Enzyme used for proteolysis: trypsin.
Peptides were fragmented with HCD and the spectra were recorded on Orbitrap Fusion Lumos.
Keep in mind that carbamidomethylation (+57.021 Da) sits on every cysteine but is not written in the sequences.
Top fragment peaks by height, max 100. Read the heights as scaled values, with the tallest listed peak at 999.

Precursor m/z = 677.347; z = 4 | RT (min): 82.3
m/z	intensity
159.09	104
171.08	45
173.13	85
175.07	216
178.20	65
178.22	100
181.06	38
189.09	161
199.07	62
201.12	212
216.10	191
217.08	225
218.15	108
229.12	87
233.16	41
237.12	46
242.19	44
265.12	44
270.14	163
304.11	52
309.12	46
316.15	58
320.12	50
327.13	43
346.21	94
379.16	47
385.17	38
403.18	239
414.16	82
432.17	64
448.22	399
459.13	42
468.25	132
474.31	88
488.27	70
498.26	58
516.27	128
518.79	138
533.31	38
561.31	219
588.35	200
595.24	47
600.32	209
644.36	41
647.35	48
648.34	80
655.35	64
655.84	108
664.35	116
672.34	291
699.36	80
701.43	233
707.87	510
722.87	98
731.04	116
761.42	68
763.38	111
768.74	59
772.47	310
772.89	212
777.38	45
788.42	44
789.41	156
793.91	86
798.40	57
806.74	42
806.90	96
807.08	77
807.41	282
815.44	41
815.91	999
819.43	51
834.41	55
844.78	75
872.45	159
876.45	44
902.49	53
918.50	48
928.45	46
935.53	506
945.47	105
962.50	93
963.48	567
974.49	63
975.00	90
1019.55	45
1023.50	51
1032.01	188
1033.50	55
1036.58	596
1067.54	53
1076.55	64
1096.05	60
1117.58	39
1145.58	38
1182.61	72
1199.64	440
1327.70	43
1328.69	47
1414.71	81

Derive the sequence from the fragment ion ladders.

For precursor m/z 677.347 and charge 4+: neutral mass 2705.359 Da.

Stepping through the y ions from the C-terminus, beginning from water plus a proton (19.018):
y2 218.15: +199.13 = a gap, perhaps A + K
y3 346.21: +128.06 = Q
y4 474.31: +128.10 = K
y5 588.35: +114.04 = N
y6 701.43: +113.08 = L/I
y7 772.47: +71.04 = A
y8 935.53: +163.06 = Y
y9 1036.58: +101.05 = T
y10 1199.64: +163.06 = Y
y11 1327.70: +128.06 = Q
y12 1414.71: +87.01 = S
The whole peptide (MH+) lies 1291.66 above the last y ion, matching a stretch of undetermined residues

The b ions, taken from the N-terminus, build up from a proton (1.007):
b2 175.07: +174.06 = tentatively S + S
b4 403.18: +228.11 = a gap, perhaps D + L/I, or E + V, or M + P
b5 516.27: +113.09 = L/I
b6 644.36: +128.09 = K
b 963.48: +319.12 = a stretch of undetermined residues
b 1076.55: +113.07 = L/I

b 1076.55 plus y 1414.71 differs from the neutral mass plus two protons by 216.11 = a stretch of undetermined residues

What the steps support is {174.06}{228.11}LK{319.12}L{216.11}SQYTYALNKQ{199.13}; they leave the rest open. I and L are not distinguished.

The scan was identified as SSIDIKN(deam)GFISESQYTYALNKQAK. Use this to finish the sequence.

- SS: calculated 174.064, observed 174.06
- ID: calculated 228.111, observed 228.11
- N(deam)GF: calculated 319.117, observed 319.12
- SE: calculated 216.075, observed 216.11
- AK: calculated 199.132, observed 199.13
The whole peptide comes to 2705.355 Da, against 2705.359 measured.

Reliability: probable, 90%
Peaks accounted for:
- y2, 218.15
- y3, 346.21
- y4, 474.31
- y5, 588.35
- y6, 701.43
- y7, 772.47
- y8, 935.53
- y9, 1036.58
- y9(2+), 518.79
- y10, 1199.64
- y10(2+), 600.32
- y11, 1327.70
- y11(2+), 664.35
- y12, 1414.71
- y12(2+), 707.87
- y14(2+), 815.91
- y15(2+), 872.45
- y17(2+), 974.49
- y18(2+), 1032.01
- y19(2+), 1096.05
- y19(3+), 731.04
- y20(3+), 768.74
- y21(3+), 807.08
- y22(3+), 844.78
- b2, 175.07
- b4, 403.18
- b5, 516.27
- b6, 644.36
- b9, 963.48
- b10, 1076.55
- y2-NH3, 201.12
- y8-NH3, 918.50
- y9-NH3, 1019.55
- y10-NH3, 1182.61
- y11-H2O(2+), 655.35
- y11-NH3(2+), 655.84
- y12-NH3(2+), 699.36
- y13-H2O(2+), 763.38
- y14-H2O(2+), 806.90
- y18-NH3(2+), 1023.50
- b3-H2O, 270.14
- b4-H2O, 385.17
- b5-H2O, 498.26
- b8-H2O, 798.40
- b9-H2O, 945.47
- b11-H2O, 1145.58
- a5, 488.27
- internal SE-CO, 189.09
- internal SE-H2O, 199.07
- internal SQ, 216.10
- internal SE, 217.08
- internal ID, 229.12
- internal YT-CO, 237.12
- internal IK, 242.19
- internal YT, 265.12
- internal SES, 304.11
- internal SID, 316.15
- internal N(deam)GF, 320.12
- internal SQY, 379.16
- internal SESQ, 432.17
- internal KN(deam)GF, 448.22
- y17(2+) 13C, 975.00
- y11 13C, 1328.69